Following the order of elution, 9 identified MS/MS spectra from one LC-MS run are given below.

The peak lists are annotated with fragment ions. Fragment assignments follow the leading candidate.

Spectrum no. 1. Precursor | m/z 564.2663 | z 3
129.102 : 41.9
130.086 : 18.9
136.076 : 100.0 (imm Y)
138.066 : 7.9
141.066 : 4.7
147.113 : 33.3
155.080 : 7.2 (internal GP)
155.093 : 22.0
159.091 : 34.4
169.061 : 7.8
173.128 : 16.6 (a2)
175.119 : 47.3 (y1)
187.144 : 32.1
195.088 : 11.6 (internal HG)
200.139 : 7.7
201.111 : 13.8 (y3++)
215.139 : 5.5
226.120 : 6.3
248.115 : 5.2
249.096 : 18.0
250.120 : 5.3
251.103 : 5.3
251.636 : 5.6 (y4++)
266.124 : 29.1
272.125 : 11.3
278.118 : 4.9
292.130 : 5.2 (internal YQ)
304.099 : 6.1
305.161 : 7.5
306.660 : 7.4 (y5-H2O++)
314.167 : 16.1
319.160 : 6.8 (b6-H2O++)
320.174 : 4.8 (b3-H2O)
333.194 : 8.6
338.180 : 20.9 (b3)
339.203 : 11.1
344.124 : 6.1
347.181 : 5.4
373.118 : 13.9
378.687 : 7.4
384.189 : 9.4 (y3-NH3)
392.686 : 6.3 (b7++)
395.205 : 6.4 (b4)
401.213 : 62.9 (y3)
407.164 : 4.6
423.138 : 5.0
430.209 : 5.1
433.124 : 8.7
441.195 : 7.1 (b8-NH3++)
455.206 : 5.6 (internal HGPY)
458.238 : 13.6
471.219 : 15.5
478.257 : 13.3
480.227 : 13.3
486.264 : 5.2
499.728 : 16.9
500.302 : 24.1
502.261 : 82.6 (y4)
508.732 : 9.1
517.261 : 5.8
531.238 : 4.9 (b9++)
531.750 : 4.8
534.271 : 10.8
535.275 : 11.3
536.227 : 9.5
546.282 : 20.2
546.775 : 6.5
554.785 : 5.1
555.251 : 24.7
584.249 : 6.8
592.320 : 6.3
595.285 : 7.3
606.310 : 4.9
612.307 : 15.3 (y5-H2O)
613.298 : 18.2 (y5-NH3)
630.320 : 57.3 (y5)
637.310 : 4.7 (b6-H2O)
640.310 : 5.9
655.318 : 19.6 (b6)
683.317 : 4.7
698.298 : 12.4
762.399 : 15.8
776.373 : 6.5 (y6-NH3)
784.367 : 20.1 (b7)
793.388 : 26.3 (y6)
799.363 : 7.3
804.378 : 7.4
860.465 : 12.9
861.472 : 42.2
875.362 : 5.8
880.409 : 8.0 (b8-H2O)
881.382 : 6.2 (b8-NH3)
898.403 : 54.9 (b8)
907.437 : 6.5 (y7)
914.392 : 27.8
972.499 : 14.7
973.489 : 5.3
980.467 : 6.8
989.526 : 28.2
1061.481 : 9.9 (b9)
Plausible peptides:
#1 TVHGPYENYQTPER (prob. 99%)
Error: +1.4 ppm | Matched intensity: 45%

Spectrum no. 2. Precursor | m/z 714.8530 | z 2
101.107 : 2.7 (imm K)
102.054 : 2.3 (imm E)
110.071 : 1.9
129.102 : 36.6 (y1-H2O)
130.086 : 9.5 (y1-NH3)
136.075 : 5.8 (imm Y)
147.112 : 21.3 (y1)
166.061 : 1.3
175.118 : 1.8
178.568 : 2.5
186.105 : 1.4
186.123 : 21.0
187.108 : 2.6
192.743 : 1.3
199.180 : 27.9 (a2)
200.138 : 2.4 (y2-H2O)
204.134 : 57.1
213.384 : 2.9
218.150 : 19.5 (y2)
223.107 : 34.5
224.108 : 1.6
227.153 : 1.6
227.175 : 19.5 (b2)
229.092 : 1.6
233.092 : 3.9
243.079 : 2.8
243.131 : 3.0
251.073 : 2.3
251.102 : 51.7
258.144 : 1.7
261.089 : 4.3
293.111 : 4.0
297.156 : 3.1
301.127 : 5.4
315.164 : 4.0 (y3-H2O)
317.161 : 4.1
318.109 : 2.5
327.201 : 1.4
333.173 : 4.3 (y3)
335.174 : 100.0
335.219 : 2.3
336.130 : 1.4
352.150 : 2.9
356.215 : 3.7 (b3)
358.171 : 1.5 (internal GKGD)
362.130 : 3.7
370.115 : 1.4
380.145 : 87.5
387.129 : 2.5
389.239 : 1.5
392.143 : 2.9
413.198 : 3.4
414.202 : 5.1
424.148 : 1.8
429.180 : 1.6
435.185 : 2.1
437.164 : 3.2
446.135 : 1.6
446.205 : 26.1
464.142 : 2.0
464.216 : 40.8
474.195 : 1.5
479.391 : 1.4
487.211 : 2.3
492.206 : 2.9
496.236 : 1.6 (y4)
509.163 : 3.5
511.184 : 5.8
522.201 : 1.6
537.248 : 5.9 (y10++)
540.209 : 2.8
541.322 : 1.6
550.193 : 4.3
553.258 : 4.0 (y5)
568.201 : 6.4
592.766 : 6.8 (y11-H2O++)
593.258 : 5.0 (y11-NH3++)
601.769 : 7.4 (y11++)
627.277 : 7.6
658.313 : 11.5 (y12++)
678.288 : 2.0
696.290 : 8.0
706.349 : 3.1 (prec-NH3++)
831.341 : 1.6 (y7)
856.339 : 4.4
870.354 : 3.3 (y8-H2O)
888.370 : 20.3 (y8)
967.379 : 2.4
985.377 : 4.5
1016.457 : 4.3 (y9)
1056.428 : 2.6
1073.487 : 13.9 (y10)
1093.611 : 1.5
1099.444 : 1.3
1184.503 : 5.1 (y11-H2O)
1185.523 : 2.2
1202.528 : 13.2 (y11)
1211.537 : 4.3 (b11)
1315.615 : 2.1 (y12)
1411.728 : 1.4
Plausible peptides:
#1 ILEGKGDYGYDAK (prob. 99%)
Error: -1.3 ppm | Matched intensity: 32%

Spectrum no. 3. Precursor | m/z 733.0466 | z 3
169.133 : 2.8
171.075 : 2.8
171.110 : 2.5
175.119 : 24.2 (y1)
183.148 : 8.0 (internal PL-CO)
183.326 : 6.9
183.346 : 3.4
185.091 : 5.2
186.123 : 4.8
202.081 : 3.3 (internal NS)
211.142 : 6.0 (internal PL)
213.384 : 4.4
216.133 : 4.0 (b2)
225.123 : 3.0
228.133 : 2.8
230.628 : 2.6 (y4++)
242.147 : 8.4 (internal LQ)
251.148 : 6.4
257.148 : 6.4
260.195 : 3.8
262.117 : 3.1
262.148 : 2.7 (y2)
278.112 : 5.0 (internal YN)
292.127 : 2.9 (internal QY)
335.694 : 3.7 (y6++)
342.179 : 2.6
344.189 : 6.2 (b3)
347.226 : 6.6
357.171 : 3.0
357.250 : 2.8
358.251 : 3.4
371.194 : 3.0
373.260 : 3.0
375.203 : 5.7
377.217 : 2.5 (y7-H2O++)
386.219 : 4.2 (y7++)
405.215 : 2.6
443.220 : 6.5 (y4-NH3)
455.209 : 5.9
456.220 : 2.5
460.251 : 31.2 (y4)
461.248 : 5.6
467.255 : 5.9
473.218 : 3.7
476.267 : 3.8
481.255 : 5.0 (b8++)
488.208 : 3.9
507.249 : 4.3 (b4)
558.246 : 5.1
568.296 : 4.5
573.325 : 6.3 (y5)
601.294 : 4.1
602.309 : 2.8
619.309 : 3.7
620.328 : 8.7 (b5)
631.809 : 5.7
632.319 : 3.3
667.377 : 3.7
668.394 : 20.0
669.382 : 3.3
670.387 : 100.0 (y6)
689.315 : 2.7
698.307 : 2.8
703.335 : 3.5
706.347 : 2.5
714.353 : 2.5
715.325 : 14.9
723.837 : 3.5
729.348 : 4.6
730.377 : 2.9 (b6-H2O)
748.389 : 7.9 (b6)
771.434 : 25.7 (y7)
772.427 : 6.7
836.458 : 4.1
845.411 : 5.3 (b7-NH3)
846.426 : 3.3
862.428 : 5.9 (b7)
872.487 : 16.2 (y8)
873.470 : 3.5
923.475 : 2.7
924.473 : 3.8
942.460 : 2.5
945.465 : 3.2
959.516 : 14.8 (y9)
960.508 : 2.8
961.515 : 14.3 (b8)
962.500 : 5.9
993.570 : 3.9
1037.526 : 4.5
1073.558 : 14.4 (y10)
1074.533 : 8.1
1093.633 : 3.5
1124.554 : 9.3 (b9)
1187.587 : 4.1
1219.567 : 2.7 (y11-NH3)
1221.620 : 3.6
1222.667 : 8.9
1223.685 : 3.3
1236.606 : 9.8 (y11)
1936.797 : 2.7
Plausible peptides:
#1 SKQYLQNVYNSTTPLPTSR (prob. 99%)
Error: +0.2 ppm | Matched intensity: 56%

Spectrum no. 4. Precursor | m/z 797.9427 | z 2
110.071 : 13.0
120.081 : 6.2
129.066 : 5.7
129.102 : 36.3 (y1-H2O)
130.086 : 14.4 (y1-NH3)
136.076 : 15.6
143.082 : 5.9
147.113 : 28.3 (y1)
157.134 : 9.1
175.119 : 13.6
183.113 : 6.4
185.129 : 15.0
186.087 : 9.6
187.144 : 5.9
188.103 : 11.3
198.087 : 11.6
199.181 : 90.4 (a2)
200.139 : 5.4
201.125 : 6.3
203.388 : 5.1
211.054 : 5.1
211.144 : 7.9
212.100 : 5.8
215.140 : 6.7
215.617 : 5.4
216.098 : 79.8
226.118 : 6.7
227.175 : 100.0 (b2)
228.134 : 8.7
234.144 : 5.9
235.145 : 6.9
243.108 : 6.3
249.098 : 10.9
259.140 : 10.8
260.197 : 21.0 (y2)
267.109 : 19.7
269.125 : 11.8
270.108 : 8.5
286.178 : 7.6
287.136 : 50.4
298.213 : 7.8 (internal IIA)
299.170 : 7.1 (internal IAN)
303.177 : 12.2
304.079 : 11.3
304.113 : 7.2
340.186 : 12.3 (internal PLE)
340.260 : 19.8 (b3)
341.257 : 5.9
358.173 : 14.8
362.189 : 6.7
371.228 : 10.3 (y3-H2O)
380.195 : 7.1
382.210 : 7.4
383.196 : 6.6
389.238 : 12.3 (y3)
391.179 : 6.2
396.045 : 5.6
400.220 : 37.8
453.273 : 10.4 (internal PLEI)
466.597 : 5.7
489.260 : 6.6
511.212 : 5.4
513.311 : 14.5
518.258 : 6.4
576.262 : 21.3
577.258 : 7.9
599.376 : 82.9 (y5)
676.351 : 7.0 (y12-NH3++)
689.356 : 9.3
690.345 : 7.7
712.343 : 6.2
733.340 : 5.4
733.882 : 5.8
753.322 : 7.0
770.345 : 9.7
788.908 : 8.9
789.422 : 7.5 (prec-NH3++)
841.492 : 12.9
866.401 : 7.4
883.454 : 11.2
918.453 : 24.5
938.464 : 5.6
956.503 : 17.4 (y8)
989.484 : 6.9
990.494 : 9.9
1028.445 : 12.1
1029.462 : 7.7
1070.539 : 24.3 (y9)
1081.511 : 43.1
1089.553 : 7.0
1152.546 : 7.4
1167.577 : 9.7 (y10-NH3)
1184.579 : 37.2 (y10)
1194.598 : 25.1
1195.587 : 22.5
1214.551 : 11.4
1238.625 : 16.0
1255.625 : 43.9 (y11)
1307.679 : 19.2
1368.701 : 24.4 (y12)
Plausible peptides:
#1 LIIANNDNQPLEIK (prob. 99%)
Error: -1.1 ppm | Matched intensity: 41%

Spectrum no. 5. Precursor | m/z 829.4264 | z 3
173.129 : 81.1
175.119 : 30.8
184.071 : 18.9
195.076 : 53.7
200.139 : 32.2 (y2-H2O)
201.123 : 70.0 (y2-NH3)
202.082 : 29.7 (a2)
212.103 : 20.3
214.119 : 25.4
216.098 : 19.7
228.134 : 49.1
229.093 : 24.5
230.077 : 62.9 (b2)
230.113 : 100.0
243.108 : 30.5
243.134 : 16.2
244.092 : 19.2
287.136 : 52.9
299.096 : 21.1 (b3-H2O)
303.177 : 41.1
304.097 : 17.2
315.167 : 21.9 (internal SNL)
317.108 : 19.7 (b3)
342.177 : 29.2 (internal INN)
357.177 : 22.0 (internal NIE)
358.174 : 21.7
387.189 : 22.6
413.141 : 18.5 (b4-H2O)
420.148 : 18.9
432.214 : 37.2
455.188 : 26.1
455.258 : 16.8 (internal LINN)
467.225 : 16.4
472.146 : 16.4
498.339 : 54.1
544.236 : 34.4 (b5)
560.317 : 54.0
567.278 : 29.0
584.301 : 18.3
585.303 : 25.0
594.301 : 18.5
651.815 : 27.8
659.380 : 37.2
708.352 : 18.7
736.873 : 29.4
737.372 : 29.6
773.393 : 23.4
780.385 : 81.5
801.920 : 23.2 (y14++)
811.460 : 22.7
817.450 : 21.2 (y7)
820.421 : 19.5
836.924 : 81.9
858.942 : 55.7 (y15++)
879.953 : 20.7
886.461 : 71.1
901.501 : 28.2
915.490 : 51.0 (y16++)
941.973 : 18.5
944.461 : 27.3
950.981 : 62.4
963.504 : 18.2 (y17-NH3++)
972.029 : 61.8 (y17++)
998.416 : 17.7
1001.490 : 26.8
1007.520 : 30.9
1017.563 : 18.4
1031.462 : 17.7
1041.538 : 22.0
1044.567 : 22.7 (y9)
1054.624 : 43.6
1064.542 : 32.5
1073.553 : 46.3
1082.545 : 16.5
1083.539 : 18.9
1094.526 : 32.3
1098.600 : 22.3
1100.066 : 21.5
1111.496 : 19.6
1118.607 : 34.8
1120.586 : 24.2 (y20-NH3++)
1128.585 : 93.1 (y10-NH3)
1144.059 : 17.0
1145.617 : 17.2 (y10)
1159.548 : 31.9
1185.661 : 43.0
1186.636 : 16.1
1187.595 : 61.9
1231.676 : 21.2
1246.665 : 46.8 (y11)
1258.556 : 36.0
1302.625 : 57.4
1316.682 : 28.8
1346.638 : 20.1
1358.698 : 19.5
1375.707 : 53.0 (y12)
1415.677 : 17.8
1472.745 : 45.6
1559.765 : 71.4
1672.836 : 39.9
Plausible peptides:
#1 NDSNLLINNIETTNLNDKELAK (prob. 99%)
Error: -3.5 ppm | Matched intensity: 26%
Looks chimeric with: TQGANIEVLSGLDNGDEIVKEGAR, 3+, precursor 829.09. Ions: y1 175.119, b2 230.113, b3 287.136, y3 303.177, b4 358.174, y5 560.317, b6 585.303, y6 659.380, y10 1073.553, y11 1187.595, y12 1302.625, y14 1472.745, y15 1559.765

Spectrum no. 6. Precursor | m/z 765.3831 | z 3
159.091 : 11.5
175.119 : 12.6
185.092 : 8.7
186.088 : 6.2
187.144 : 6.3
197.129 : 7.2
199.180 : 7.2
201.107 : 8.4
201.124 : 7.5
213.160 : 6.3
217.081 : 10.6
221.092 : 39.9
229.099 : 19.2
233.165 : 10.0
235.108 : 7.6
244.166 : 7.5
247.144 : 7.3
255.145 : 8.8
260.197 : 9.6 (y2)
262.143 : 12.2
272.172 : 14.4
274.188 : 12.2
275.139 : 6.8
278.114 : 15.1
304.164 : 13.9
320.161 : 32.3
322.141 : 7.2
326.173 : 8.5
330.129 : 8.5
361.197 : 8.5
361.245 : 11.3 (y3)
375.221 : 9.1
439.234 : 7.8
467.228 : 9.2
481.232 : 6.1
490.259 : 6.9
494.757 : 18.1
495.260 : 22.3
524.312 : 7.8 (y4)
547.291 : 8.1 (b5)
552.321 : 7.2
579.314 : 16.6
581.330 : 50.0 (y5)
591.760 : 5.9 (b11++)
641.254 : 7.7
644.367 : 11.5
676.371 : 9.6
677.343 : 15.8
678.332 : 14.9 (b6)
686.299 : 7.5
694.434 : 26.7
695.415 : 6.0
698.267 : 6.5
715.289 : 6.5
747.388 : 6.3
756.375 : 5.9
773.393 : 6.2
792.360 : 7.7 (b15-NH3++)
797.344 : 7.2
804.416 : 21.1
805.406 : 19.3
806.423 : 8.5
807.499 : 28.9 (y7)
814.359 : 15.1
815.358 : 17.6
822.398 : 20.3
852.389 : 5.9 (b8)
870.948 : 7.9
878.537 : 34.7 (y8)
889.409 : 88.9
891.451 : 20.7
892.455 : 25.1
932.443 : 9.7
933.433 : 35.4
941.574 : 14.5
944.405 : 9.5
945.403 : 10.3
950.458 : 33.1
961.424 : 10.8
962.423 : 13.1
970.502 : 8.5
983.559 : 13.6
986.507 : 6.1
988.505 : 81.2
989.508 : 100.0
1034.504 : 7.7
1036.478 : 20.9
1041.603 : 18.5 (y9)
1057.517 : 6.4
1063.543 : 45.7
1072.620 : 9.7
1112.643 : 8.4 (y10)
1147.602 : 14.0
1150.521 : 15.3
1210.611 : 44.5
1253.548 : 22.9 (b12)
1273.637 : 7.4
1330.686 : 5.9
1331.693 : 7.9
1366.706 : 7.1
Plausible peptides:
#1 KAAEFMSSNTDAYALLGYTLK (prob. 90%)
Error: -1.1 ppm | Matched intensity: 15%
Looks chimeric with: VEQEDNVFPMIPSGASVSEVR, 3+, precursor 764.04. Ions: y1 175.119, y2 274.188, b6 715.289, b7 814.359, y9 891.451, b8 961.424, y10 988.505

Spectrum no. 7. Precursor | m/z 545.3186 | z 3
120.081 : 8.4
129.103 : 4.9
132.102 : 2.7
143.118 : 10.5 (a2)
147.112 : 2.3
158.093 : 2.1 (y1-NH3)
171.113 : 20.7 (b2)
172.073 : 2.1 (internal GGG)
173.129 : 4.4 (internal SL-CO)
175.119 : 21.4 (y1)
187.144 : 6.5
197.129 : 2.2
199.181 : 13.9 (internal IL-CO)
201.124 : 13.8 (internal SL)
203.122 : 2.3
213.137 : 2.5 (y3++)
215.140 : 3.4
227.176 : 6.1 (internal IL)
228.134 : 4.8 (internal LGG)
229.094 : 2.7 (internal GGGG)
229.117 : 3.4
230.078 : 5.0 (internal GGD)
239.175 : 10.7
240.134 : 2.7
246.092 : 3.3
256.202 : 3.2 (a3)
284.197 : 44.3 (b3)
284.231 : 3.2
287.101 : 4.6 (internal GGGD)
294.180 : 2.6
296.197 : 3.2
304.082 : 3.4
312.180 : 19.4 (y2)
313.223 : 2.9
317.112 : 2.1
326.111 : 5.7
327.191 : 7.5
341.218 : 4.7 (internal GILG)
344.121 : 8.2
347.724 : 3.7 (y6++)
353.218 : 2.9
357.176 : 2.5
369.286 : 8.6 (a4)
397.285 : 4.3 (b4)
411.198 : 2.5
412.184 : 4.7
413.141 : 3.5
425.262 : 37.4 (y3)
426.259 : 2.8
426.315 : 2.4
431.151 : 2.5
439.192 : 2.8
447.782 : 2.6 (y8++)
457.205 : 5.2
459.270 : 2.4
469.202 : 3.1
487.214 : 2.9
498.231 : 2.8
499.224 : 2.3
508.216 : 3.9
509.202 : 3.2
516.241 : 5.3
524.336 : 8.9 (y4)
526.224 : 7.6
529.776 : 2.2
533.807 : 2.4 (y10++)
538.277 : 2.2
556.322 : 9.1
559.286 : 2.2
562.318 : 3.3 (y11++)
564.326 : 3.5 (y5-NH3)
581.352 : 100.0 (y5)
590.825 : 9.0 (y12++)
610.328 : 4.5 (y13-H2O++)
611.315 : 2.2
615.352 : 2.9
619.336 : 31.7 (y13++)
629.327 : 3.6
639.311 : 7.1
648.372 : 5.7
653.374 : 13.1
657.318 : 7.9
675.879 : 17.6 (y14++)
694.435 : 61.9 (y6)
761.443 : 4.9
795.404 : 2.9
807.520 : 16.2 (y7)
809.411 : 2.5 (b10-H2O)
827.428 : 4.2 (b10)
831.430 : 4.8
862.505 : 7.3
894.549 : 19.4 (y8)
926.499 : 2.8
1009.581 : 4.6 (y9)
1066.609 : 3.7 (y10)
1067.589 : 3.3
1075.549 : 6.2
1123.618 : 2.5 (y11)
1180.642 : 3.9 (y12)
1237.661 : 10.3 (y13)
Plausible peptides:
#1 LGILGGGGDSLIGVLHR (prob. 99%)
Error: +1.7 ppm | Matched intensity: 69%

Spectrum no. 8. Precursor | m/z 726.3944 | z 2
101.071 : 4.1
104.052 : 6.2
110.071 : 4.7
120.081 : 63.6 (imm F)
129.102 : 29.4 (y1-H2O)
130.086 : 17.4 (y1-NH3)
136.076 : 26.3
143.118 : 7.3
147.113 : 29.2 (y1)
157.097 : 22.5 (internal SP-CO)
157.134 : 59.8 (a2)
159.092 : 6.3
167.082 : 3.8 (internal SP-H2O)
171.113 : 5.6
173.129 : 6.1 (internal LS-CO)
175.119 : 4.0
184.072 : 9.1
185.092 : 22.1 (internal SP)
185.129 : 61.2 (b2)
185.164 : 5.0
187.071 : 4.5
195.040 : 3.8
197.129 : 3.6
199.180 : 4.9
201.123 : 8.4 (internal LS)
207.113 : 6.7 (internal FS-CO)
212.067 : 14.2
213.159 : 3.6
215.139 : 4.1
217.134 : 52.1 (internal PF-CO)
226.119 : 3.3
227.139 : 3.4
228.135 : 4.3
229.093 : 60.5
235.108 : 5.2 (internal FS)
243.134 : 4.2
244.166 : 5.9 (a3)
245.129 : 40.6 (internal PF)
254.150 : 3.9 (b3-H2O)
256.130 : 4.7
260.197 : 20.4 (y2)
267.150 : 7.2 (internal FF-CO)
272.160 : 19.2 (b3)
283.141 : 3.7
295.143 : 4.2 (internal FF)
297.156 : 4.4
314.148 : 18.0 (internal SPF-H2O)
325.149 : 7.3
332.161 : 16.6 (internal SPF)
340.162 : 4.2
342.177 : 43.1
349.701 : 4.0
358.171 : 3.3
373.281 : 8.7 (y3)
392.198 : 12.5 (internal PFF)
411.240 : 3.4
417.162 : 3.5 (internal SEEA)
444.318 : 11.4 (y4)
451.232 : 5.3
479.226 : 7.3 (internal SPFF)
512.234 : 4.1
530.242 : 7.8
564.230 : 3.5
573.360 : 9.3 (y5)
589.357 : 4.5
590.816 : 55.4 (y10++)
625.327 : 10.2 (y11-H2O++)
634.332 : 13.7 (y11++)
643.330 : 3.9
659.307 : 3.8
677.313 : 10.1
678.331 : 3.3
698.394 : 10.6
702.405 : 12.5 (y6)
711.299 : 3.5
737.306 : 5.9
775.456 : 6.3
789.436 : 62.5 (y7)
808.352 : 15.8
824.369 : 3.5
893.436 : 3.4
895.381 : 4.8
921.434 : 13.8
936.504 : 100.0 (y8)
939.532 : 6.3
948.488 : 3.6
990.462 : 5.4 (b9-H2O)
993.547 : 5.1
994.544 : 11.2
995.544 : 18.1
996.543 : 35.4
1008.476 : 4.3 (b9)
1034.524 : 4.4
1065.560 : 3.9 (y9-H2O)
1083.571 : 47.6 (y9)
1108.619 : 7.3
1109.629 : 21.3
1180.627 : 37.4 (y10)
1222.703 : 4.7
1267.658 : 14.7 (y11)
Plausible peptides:
#1 ALSPFFSEEALIK (prob. 99%)
Error: +2.4 ppm | Matched intensity: 65%

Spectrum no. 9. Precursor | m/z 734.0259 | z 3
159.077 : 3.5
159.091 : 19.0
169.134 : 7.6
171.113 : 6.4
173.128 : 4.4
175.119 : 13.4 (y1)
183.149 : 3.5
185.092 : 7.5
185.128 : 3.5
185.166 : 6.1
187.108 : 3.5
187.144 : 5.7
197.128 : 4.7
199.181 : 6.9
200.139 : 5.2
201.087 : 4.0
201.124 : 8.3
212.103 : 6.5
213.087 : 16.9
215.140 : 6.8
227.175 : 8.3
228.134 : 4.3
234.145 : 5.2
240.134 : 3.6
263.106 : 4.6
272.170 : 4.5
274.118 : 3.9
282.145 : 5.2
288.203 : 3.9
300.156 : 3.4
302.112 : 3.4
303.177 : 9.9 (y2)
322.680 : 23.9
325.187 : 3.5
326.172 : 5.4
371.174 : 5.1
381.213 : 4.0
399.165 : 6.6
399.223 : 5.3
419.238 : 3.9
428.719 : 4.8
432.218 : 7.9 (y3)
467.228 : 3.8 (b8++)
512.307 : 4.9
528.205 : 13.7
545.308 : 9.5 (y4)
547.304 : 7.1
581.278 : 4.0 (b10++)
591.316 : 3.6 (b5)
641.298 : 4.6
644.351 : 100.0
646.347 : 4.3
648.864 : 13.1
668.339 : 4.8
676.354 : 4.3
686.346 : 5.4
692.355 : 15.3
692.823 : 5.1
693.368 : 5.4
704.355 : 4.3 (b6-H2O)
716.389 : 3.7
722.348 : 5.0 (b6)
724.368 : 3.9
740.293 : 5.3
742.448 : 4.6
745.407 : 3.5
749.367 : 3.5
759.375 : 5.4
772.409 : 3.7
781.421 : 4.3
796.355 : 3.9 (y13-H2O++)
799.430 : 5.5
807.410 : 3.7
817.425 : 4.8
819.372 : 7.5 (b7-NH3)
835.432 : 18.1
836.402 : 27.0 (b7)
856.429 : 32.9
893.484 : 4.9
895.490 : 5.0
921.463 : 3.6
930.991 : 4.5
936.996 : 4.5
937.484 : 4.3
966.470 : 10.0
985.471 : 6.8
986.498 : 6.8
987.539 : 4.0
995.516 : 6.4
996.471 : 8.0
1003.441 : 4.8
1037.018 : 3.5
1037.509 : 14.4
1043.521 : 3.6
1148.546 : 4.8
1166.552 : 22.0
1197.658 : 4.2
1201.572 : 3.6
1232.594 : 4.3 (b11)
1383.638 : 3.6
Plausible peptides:
#1 KYLADMNPVEAM(+15.99)EFIEQR (prob. 90%)
Error: +9.9 ppm | Matched intensity: 14%

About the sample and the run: Species: Maribacter sp. MAR_2009_72. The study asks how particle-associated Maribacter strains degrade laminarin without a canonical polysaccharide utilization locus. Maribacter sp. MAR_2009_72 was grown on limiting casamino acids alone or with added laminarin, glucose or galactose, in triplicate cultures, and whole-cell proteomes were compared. Sample conditions: strain: MAR_2009_72 (DSM 29384); material: cells; medium: HaHa_100V with 0.3 g/L casamino acids; treatment: galactose; dose: 2 g/L; time: harvest at OD600 0.25. Digested with trypsin. Mass spectrometer Q Exactive HF, fragmentation HCD.